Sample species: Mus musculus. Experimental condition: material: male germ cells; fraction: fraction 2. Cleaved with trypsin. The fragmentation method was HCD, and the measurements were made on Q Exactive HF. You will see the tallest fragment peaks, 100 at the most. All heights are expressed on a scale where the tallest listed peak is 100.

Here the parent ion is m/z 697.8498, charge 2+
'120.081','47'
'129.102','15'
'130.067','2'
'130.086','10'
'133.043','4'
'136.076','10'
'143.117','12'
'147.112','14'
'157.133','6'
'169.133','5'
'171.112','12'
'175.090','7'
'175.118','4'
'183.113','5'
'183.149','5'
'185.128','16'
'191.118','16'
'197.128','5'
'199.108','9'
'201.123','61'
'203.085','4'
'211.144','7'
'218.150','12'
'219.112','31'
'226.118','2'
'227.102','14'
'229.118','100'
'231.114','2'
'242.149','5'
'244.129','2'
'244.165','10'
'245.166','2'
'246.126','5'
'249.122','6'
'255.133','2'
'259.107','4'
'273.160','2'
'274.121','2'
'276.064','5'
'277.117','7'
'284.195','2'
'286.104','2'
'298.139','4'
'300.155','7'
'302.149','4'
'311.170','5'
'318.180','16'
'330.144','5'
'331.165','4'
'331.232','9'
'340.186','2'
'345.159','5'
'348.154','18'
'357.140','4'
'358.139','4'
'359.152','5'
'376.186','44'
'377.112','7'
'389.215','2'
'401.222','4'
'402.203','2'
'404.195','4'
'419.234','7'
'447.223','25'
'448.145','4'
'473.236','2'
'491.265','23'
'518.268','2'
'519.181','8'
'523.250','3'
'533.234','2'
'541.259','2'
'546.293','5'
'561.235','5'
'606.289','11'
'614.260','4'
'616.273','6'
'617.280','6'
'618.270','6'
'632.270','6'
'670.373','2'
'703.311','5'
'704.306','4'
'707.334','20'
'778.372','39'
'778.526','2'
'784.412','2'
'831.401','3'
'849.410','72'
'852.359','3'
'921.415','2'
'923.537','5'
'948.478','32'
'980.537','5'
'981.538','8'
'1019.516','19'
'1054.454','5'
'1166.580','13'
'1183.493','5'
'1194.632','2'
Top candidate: VEFAVAATDC(cam)IAK
How sure: 99%
Alternatives: none close
Mods: carbamidomethylation on C10
Theoretical neutral mass: 1393.6912 Da
Mass error: -4.4 ppm
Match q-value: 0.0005
From protein: Alpha-2-HS-glycoprotein (AHSG, P12763)
Measured neutral mass: 1393.685 Da
Fragment annotation:
147.112,y1
218.150,y2
331.232,y3
491.265,y4
606.289,y5
707.334,y6
778.372,y7
849.410,y8
948.478,y9
1019.516,y10
1166.580,y11
229.118,b2
376.186,b3
447.223,b4
546.293,b5
129.102,y1-18
130.086,y1-17
831.401,y8-18
201.123,a2
143.117,int. AV-28
157.133,int. IA-28
171.112,int. AV
185.128,int. IA
191.118,int. FA-28
219.112,int. FA
226.118,int. AAT-18
242.149,int. AVA
244.129,int. AAT
246.126,int. C(cam)I-28
249.122,int. EF-28
259.107,int. EF-18
274.121,int. C(cam)I
276.064,int. DC(cam)
277.117,int. EF
318.180,int. FAV
330.144,int. EFA-18
345.159,int. C(cam)IA
348.154,int. EFA
377.112,int. TDC(cam)
389.215,int. FAVA
448.145,int. ATDC(cam)
120.081,imm. F
133.043,imm. C(cam)